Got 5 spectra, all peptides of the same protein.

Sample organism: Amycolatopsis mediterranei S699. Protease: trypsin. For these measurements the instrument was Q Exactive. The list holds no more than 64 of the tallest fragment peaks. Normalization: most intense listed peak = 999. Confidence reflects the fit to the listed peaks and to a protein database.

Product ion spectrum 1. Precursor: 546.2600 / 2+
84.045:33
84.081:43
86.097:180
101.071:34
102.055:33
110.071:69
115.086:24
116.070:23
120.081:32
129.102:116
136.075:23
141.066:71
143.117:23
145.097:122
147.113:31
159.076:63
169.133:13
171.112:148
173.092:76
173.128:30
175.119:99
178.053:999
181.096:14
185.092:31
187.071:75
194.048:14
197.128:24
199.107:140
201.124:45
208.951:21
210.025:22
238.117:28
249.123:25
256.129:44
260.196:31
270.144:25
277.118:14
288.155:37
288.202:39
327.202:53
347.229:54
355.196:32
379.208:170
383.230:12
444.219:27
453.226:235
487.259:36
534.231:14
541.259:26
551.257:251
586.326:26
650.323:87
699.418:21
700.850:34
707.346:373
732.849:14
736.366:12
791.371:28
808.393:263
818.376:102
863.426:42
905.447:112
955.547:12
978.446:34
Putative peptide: ADPTGVGDGFR
Est. probability: 99%
What each peak is:
* 707.35 = y7
* 808.39 = y8
* 551.26 = y5
* 453.23 = y9^2
* 379.21 = y3
* 905.45 = y9
* 175.12 = y1
* 650.32 = y6
* 187.07 = b2
* 159.08 = a2
* 256.13 = a3
* 120.08 = imm. F
* 355.20 = int. PTGV
* 791.37 = y8-NH3
* 444.22 = y9-H2O^2
* 541.26 = b6
* 534.23 = y5-NH3

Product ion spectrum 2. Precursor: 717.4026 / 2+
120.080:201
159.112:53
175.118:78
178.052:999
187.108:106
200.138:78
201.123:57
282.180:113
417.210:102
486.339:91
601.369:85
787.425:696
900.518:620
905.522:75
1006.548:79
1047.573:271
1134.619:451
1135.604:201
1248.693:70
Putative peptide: VSLSFLADDLVVR
Est. probability: 99%
What each peak is:
* 787.43 = y7
* 900.52 = y8
* 1134.62 = y10
* 1047.57 = y9
* 120.08 = imm. F
* 282.18 = b3-H2O
* 187.11 = b2
* 486.34 = y4
* 601.37 = y5
* 175.12 = y1
* 201.12 = int. SL
* 159.11 = a2

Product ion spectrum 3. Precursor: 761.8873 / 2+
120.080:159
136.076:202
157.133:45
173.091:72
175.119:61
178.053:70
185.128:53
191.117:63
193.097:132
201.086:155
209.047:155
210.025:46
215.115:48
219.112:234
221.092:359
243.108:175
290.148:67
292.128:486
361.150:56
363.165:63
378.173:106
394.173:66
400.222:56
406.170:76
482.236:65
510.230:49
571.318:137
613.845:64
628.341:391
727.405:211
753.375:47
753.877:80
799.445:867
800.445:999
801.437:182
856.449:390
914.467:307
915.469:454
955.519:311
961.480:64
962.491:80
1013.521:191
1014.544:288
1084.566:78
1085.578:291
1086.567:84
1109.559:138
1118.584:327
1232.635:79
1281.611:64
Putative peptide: GYAFAVDPSQQLAR
Est. probability: 99%
What each peak is:
* 799.45 = y7
* 292.13 = b3
* 221.09 = b2
* 914.47 = y8
* 136.08 = imm. Y
* 1013.52 = y9
* 120.08 = imm. F
* 193.10 = a2
* 753.88 = p-NH3^2 isotope
* 1084.57 = y10
* 290.15 = int. AFA
* 482.24 = a5
* 175.12 = y1
* 400.22 = y7^2
* 510.23 = b5
* 753.38 = p-NH3^2

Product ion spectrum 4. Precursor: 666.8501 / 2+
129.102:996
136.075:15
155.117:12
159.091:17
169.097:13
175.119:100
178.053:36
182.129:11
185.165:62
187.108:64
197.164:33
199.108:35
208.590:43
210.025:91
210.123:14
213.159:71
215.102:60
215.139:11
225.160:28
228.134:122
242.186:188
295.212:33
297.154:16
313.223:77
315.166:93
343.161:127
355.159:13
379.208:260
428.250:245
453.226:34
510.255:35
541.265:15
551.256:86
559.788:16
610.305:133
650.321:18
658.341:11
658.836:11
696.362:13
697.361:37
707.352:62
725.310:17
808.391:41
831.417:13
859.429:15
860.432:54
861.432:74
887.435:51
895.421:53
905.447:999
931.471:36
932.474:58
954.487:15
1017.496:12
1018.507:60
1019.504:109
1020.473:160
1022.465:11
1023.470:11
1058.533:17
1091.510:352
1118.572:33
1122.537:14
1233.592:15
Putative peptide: LKADPTGVGDGFR
Est. probability: 99%
What each peak is:
* 905.45 = y9
* 1091.51 = y11
* 379.21 = y3
* 428.25 = b4
* 242.19 = b2
* 1020.47 = y10
* 610.31 = y12^2
* 175.12 = y1
* 315.17 = int. KAD
* 551.26 = y5
* 313.22 = b3
* 707.35 = y7
* 887.44 = y9-H2O
* 808.39 = y8
* 199.11 = int. PT
* 453.23 = y9^2
* 295.21 = b3-H2O
* 225.16 = b2-NH3
* 650.32 = y6
* 954.49 = b10
* 658.34 = p-NH3^2

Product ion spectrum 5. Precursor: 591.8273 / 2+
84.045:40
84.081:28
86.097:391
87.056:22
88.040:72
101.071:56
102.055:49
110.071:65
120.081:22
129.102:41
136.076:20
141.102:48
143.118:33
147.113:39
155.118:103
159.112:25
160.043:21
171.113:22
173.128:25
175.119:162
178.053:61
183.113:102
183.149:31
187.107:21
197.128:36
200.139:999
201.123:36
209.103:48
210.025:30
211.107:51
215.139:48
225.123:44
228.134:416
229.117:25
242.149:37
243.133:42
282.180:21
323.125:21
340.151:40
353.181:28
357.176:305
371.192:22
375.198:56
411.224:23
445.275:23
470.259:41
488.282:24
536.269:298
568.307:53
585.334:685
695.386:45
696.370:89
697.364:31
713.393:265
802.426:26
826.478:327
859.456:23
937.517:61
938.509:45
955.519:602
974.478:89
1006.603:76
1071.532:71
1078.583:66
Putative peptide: NIELQPIAER
Est. probability: 99%
What each peak is:
* 200.14 = a2
* 585.33 = y5
* 955.52 = y8
* 228.13 = b2
* 86.10 = imm. L/I
* 826.48 = y7
* 357.18 = b3
* 713.39 = y6
* 175.12 = y1
* 696.37 = y6-NH3
* 937.52 = y8-H2O
* 375.20 = y3
* 101.07 = imm. Q
* 568.31 = y5-NH3
* 211.11 = b2-NH3
* 102.06 = imm. E
* 215.14 = int. IE-CO
* 225.12 = int. IE-H2O
* 243.13 = int. IE
* 470.26 = b4
* 84.05 = imm. E-H2O
* 340.15 = b3-NH3
* 242.15 = int. LQ
* 353.18 = int. ELQ-H2O
* 488.28 = y4
* 411.22 = int. PIAE
* 87.06 = a1
* 371.19 = int. ELQ
* 282.18 = int. PIA

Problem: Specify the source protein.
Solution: Adenosine kinase (RAM_11155, A0A9R0U7K0).

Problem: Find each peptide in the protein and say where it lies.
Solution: VSLSFLADDLVVR (29-41), NIELQPIAER (122-131), GYAFAVDPSQQLAR (159-172), LKADPTGVGDGFR (244-256), ADPTGVGDGFR (246-256).

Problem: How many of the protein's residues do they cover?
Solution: Residues covered: 50; residues in the protein: 322; coverage: 16%.